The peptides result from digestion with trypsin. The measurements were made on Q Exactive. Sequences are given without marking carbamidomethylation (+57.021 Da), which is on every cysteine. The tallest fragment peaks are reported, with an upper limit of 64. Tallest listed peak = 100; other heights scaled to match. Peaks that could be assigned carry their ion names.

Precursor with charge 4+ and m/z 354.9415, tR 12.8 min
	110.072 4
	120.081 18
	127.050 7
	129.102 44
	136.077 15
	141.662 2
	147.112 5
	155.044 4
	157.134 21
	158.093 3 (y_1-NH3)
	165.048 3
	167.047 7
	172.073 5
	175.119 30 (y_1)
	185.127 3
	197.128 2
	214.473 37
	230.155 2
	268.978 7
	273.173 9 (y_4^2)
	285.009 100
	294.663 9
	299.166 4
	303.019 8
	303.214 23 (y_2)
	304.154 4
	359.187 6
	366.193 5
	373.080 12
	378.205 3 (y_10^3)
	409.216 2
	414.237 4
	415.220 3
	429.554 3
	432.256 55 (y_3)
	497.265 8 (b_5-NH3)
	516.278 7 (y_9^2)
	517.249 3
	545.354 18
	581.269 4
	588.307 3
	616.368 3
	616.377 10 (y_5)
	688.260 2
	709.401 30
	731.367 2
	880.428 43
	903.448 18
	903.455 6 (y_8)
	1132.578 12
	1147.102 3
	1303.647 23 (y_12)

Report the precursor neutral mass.
That works out to 1415.737 Da: (m/z − 1.00728) × 4.

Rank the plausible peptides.
IGNTKGDDALEKR
Confidence: 0.99
Could also be: nothing close